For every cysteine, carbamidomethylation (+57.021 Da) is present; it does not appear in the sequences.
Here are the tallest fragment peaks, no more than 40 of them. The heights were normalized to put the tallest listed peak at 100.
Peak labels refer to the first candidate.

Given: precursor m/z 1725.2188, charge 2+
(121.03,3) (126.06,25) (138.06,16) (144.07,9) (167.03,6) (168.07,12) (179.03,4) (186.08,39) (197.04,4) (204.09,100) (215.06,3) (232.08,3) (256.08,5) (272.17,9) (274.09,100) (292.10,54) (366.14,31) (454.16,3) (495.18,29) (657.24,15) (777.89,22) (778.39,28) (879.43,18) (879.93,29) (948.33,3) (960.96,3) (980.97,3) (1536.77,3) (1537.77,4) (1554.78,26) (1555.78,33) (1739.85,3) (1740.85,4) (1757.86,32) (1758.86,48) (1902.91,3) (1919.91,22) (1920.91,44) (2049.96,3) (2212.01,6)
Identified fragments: nothing assigned
ID: unknown

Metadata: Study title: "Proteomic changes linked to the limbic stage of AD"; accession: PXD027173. Sample from Homo sapiens. Sample conditions: material: brain tissue, entorhinal cortex; clinical group: Alzheimer's disease (Braak stage III-IV); extract: Fe(III)-IMAC phosphopeptide enrichment. Enzyme: trypsin. Precursors were fragmented using HCD; instrument: Q Exactive HF.